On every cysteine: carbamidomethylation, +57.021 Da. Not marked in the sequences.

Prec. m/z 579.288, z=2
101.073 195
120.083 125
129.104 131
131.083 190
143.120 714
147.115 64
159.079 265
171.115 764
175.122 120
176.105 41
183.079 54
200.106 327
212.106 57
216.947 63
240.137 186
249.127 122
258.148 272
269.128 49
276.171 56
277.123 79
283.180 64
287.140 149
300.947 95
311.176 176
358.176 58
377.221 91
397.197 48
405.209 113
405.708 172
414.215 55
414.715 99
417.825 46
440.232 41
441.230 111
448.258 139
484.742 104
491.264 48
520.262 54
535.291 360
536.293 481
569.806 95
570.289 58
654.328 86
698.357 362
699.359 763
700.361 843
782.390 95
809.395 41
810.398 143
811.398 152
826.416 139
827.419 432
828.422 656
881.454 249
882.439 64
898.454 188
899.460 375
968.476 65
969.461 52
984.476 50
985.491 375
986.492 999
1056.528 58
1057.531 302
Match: FETDKTAMSK (85%)
PTMs: none; Calculated mass: 1156.5434 Da; Bonds covered: 3 of 9; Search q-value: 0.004; Source protein: Aldo/keto reductase (RAK27_17300, A0AAW9K0N8); Protein's organism: Carnobacterium maltaromaticum
Fragment ions:
| m/z | ion |
|---|---|
| 147.12 | y1 +K |
| 881.45 | y8 |
| 441.23 | y8(2+) |
| 277.12 | b2 +FE |
| 397.20 | b7(2+) |
| 129.10 | y1-H2O |
| 249.13 | a2 |
| 570.29 | p-H2O(2+) |
| 120.08 | immonium F |
Probable co-eluting peptide: VASAQYSATTR [z=2] - b2 171.12, y1 175.12, b3 258.15, y2 276.17, y3 377.22, y4 448.26, y5 535.29, y6 698.36, y7 826.42

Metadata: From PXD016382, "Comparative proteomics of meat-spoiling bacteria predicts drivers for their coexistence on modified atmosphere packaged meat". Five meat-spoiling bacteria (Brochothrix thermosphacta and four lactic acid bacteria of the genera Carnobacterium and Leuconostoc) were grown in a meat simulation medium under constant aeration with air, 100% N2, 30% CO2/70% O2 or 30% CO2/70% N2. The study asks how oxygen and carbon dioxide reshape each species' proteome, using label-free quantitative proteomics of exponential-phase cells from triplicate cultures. The sample: material: bacterial cells; medium: meat simulation medium; time: exponential growth phase. The enzyme used for digestion was trypsin. The instrument was Q Exactive HF-X, and the fragmentation method was HCD.